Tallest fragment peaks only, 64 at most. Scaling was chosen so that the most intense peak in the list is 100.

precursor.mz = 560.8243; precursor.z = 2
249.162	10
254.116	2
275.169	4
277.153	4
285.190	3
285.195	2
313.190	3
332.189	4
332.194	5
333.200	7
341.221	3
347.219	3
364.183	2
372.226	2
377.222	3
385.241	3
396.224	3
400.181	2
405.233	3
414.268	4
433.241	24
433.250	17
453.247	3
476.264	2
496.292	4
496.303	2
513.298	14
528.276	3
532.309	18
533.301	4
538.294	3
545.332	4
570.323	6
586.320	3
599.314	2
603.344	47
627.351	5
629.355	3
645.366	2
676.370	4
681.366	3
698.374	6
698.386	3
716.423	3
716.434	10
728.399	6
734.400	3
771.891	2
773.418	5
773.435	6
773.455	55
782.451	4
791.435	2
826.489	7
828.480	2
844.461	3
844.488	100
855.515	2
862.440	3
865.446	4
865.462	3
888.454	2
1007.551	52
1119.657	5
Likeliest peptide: IYAGLAVTGQK
ID confidence: very high
Alternatives: none found
PTMs: none; Elemental formula: C51H85N13O15; Monoisotopic mass: 1119.6288 Da; Precursor mass error: +4.7 ppm; Backbone bonds with an ion: 9 of 10; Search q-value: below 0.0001; Measured neutral mass: 1119.634 Da; Order not shown by the fragments: Q10-K11
Marked peaks:
249.162	10 <a2>
254.116	2 <?>
275.169	4 <y2>
277.153	4 <b2>
285.190	3 <?>
285.195	2 <?>
313.190	3 <internal AGLA>
332.189	4 <?>
332.194	5 <y3>
333.200	7 <?>
341.221	3 <internal GLAV>
347.219	3 <?>
364.183	2 <?>
372.226	2 <?>
377.222	3 <?>
385.241	3 <?>
396.224	3 <?>
400.181	2 <?>
405.233	3 <?>
414.268	4 <?>
433.241	24 <y4>
433.250	17 <?>
453.247	3 <?>
476.264	2 <?>
496.292	4 <?>
496.303	2 <?>
513.298	14 <?>
528.276	3 <?>
532.309	18 <y5>
533.301	4 <?>
538.294	3 <?>
545.332	4 <?>
570.323	6 <?>
586.320	3 <y6-NH3>
599.314	2 <?>
603.344	47 <y6>
627.351	5 <?>
629.355	3 <?>
645.366	2 <?>
676.370	4 <?>
681.366	3 <?>
698.374	6 <?>
698.386	3 <?>
716.423	3 <?>
716.434	10 <y7>
728.399	6 <?>
734.400	3 <?>
771.891	2 <?>
773.418	5 <?>
773.435	6 <?>
773.455	55 <y8>
782.451	4 <?>
791.435	2 <?>
826.489	7 <y9-H2O>
828.480	2 <?>
844.461	3 <?>
844.488	100 <y9>
855.515	2 <?>
862.440	3 <?>
865.446	4 <?>
865.462	3 <?>
888.454	2 <?>
1007.551	52 <y10>
1119.657	5 <?>

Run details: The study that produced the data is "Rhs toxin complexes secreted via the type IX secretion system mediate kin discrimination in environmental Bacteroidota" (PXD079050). Taxon: Chryseobacterium nematophagum. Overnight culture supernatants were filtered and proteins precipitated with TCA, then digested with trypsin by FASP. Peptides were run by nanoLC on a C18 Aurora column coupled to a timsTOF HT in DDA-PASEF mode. The sample: material: culture supernatant (secreted proteins); genotype: wild type; time: overnight culture; extract: TCA precipitation. The sample was digested using trypsin. Spectrometer: timsTOF HT.